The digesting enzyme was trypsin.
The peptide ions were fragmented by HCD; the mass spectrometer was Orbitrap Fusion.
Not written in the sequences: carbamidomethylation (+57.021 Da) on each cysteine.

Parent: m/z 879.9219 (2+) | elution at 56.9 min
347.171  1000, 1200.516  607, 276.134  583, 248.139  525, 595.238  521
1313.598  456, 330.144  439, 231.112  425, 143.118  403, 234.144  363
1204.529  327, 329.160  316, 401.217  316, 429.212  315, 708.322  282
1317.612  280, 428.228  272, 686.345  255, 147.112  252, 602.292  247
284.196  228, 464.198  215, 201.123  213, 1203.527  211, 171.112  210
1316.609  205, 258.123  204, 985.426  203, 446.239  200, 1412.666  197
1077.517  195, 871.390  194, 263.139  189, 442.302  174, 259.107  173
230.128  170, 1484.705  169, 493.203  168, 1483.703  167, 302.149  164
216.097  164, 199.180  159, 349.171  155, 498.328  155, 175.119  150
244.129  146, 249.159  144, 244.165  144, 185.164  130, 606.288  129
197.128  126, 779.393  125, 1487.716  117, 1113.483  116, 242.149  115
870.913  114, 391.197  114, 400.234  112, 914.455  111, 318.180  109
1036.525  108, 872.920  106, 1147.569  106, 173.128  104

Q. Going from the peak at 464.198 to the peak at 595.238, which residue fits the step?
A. Delta = 131.040; match: methionine (M) (residue mass 131.040).

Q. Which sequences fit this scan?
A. QFAVLSQNYIMDDSK
Confidence: 99%

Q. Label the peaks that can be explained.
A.
143.118 → internal AV-CO
147.112 → y1
171.112 → internal AV
173.128 → internal LS-CO
201.123 → internal LS
216.097 → internal SQ
234.144 → y2
248.139 → a2
258.123 → b2-H2O
259.107 → b2-NH3
276.134 → b2
284.196 → internal AVL
318.180 → internal FAV
329.160 → b3-H2O
330.144 → b3-NH3
347.171 → b3
349.171 → y3
391.197 → internal NYI
428.228 → b4-H2O
429.212 → b4-NH3
446.239 → b4
464.198 → y4
493.203 → internal SQNY
595.238 → y5
708.322 → y6
870.913 → precursor-H2O++
871.390 → y7
985.426 → y8
1113.483 → y9
1147.569 → b10-NH3
1200.516 → y10
1313.598 → y11
1412.666 → y12
1483.703 → y13
1484.705 → y13 iso1

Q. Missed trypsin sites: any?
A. Missed sites: 0.